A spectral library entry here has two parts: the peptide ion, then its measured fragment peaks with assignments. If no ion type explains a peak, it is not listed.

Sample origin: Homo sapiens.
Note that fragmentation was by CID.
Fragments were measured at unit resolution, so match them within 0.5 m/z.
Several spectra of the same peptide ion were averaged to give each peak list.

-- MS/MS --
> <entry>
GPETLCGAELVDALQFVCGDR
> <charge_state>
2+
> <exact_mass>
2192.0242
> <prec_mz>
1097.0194
mz;I;label
347.10;4;y3
450.30;28;y4
480.20;4;b5-H2O
549.40;14;y5
696.40;47;y6
697.30;7;y6 M+1
711.30;10;b8-H2O
729.40;5;b8
806.50;5;y7-H2O
807.40;11;y7-NH3
824.50;51;y7
825.40;9;y7 M+1
840.30;15;b9-H2O
858.50;9;b9
937.50;34;y8
938.50;6;y8 M+1
953.40;15;b10-H2O
971.50;21;b10
972.60;5;b10 M+1
1008.50;42;y9
1009.60;7;y9 M+1
1052.40;23;b11-H2O
1070.40;47;b11
1123.50;100;y10
1124.40;19;y10 M+1
1167.40;4;b12-H2O
1185.40;19;b12
1222.60;66;y11
1223.70;15;y11 M+1
1238.50;8;b13-H2O
1256.40;12;b13
1335.60;46;y12
1336.70;10;y12 M+1
1351.50;12;b14-H2O
1446.60;4;y13-H2O
1464.70;37;y13
1465.70;11;y13 M+1
1479.60;6;b15-H2O
1497.50;27;b15
1498.70;6;b15 M+1
1535.80;8;y14
1592.80;21;y15
1593.80;7;y15 M+1
1644.60;10;b16
1695.70;27;y16
1696.80;9;y16 M+1
1725.70;7;b17-H2O
1743.70;29;b17
1808.90;4;y17
1846.90;11;b18
P(correct): 99%